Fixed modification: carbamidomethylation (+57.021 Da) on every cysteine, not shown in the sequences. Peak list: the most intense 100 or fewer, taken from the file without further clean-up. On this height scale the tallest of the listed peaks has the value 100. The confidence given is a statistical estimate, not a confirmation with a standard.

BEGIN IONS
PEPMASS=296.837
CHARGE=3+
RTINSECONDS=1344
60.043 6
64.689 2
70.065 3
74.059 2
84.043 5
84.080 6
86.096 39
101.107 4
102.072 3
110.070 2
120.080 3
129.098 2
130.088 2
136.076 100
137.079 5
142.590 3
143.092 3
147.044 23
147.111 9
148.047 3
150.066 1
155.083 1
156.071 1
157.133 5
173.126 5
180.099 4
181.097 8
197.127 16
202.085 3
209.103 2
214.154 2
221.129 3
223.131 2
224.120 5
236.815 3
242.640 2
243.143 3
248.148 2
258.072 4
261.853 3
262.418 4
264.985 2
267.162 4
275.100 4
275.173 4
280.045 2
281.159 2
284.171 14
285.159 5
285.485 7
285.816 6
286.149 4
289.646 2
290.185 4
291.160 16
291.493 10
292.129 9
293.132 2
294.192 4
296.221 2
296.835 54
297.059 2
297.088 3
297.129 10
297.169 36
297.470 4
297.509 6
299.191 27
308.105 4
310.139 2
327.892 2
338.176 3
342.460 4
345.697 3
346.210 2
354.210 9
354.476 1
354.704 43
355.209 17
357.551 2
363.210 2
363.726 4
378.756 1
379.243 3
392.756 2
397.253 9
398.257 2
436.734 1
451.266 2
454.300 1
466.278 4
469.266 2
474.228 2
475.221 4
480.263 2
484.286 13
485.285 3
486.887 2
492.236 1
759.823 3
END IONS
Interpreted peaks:
147.111  y1 +K
74.059  y1++
284.171  y2 +H
142.590  y2++
397.253  y3 +I
484.286  y4 +S
299.191  y5++ +L
363.210  y6++ +Q
292.129  b2 +YQ
492.236  b4 +LS
130.088  y1-NH3
379.243  y3-H2O
466.278  y4-H2O
290.185  y5-H2O++
354.210  y6-H2O++
354.704  y6-NH3++
275.100  b2-NH3
474.228  b4-H2O
475.221  b4-NH3
291.160  precursor-NH3+++
296.835  precursor+++
451.266  int(LSIH)
60.043  imm(S)
84.043  imm(Q-NH3)
84.080  imm(K-NH3)
86.096  imm(L/I)
101.107  imm(K)
110.070  imm(H)
136.076  imm(Y)
137.079  imm(Y) iso1
291.493  precursor-NH3+++ iso1
293.132  b2 iso1
355.209  y6-NH3++ iso1
398.257  y3 iso1
485.285  y4 iso1
Proposed peptide: YQLSIHK - 0.98
Modified residues: none; Theoretical neutral mass: 887.4865 Da; Matched intensity: 62%; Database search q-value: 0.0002; Taxon: Homo sapiens

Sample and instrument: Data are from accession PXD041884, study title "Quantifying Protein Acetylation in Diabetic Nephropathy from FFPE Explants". This sample is of Homo sapiens origin. Experimental condition: material: kidney explant tissue (formalin-fixed paraffin-embedded); clinical group: non-diabetic control. The protease here was trypsin. Fragmentation by CID; spectra measured on 6550 iFunnel Q-TOF LC/MS.